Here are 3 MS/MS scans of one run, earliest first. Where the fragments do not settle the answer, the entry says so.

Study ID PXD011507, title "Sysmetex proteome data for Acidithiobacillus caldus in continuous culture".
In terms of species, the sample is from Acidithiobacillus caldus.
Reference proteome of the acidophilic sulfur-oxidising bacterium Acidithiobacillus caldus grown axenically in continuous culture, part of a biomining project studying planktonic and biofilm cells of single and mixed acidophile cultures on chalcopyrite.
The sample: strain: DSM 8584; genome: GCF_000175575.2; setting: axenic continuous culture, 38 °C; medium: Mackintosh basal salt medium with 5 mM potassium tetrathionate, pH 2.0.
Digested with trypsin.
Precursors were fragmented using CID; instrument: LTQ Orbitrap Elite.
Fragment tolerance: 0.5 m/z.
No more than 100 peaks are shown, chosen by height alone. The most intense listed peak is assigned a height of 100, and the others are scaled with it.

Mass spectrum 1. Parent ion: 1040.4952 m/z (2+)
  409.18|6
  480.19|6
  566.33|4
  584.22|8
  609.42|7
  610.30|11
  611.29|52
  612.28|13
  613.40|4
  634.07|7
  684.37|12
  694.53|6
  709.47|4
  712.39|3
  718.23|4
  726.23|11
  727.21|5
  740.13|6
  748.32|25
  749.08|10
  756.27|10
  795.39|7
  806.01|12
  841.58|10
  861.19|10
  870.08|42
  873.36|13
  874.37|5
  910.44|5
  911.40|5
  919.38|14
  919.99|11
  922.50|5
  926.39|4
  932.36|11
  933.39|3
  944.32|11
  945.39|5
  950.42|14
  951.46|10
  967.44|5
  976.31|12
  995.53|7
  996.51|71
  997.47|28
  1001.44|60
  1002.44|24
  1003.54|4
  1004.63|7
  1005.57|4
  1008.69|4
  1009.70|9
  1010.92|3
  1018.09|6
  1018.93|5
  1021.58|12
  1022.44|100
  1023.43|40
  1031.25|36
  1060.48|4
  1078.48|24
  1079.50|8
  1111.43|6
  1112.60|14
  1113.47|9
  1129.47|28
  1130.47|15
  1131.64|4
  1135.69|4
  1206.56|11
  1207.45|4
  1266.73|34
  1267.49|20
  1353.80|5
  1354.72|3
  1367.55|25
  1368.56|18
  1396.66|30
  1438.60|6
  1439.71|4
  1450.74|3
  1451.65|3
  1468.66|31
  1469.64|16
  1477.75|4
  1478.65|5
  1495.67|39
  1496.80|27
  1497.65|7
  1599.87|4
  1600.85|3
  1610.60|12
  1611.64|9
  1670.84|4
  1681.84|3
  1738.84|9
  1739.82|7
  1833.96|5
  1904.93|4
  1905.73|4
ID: AGLVGADGATHQGAFDMAYAR as its M+1 isotope
How sure: very strong
Other possibilities: -
Molecular formula: C89H135N27O29S | Explained intensity: 61%
Marked peaks: y9 = 1001.44 | y5 = 611.29 | y17^2+ = 870.08 | y14 = 1495.67 | precursor-H2O^2+ = 1031.25 | y11 = 1266.73 | b16 = 1468.66 | y10 = 1129.47 | y14 isotope = 1496.80 | y14^2+ = 748.32 | y12 = 1367.55 | b12 = 1078.48 | y9 isotope = 1002.44 | y12 isotope = 1368.56 | b16 isotope = 1469.64 | y10 isotope = 1130.47 | y18^2+ = 919.38 | b11 = 950.42 | y5 isotope = 612.28 | y7 = 873.36 | y15^2+ = 806.01 | a9 or y12^2+ = 684.37 | y15 = 1610.60 | b14 = 1206.56 | y6 = 726.23 | y8 = 944.32 | b11-H2O = 932.36 | b11 isotope = 951.46 | y16^2+ = 841.58 | y17 = 1738.84 | y15 isotope = 1611.64 | b12 isotope = 1079.50 | b7 = 584.22 | b10-H2O = 795.39 | y17 isotope = 1739.82 | y20^2+ = 1004.63 | y4 = 480.19 | y3 = 409.18 | y13 = 1438.60 | y10-H2O = 1111.43 | y6 isotope = 727.21 | y8 isotope = 945.39 | a11 = 922.50 | y7 isotope = 874.37 | y14-NH3 = 1478.65 | y8-H2O = 926.39 | b20 = 1904.93 | y14-H2O = 1477.75 | b14 isotope = 1207.45 | y13 isotope = 1439.71 | b7-H2O = 566.33 | b18 = 1670.84 | b12-H2O = 1060.48 | b9 = 712.39 | b11-H2O isotope = 933.39 | b16-NH3 = 1451.65 | b16-H2O = 1450.74 | y16 = 1681.84

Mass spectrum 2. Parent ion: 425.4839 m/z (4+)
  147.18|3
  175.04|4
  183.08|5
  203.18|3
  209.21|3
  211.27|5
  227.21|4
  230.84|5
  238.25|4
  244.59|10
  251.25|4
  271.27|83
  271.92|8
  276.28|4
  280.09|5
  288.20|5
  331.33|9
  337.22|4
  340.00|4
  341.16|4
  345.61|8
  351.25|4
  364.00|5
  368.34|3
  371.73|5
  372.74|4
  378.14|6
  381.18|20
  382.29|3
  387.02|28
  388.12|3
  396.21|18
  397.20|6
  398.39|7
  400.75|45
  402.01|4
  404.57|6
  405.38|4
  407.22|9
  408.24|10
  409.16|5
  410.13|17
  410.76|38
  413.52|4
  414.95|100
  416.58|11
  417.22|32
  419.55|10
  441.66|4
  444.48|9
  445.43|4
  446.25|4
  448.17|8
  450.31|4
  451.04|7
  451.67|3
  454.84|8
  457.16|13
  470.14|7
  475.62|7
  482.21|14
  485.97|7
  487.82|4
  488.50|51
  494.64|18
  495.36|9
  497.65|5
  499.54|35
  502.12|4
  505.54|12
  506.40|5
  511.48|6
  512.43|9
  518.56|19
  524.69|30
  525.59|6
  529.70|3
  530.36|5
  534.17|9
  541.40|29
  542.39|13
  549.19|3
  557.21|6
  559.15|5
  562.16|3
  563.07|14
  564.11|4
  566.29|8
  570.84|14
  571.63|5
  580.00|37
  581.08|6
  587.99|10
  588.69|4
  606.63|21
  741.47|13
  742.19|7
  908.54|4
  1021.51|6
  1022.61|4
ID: [+43.0058]-GHIHSDAFLHPILAK
How sure: strong
Other possibilities: -
Molecular formula: C78H119N23O20 | Explained intensity: 35% | Taxon: Acidithiobacillus caldus
Marked peaks: y5^2+ = 271.27 | b10^2+ = 580.00 | y5 = 541.40 | b10^3+ = 387.02 | y11^2+ = 606.63 | b7^2+ = 381.18 | b14^3+ = 518.56 | y7^2+ = 396.21 | y10^2+ = 563.07 | b10-H2O^2+ = 570.84 | b13^2+ = 741.47 | b12^3+ = 457.16 | y5 isotope = 542.39 | y9^2+ = 505.54 | b4^2+ = 244.59 | b11^3+ = 419.55 | y4 or y12-H2O^3+ = 444.48 | y3 = 331.33 | b6^2+ = 345.61 | b9 = 1021.51 | b8 = 908.54 | b9 isotope = 1022.61 | b3 = 351.25 | y1 = 147.18

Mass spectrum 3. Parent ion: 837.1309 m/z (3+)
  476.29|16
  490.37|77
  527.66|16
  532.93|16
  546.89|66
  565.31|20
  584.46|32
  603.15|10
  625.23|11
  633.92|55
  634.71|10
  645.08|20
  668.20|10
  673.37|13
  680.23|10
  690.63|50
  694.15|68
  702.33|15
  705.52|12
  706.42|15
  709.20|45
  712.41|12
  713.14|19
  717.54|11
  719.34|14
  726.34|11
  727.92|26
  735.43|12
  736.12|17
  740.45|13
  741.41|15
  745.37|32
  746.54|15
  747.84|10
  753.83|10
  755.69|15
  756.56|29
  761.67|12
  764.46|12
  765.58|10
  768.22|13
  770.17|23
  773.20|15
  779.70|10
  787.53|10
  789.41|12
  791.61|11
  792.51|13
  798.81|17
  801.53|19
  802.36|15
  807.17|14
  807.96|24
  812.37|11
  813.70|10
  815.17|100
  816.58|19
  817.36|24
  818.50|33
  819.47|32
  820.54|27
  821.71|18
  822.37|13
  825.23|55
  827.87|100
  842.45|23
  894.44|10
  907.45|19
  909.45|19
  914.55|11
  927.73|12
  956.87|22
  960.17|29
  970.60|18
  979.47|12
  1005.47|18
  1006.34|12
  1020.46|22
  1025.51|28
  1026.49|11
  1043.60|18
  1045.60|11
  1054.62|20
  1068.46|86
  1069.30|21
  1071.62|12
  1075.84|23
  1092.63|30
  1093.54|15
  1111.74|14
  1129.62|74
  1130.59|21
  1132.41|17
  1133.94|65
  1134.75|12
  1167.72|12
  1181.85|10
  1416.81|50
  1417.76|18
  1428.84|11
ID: ISRADSPVEVLVIPTNEDLTIAR as its M+1 isotope
How sure: weak
Other possibilities: -
Marked peaks: y10 = 1129.62 | b12^2+ = 633.92 | b13^2+ = 690.63 | b11^2+ = 584.46 | y13^2+ = 727.92 | y7 = 817.36 | b20^2+ = 1075.84 | y10 isotope = 1130.59 | b10 = 1054.62 | b21^2+ = 1132.41 | b15^2+ = 789.41 | b11 or b22^2+ = 1167.72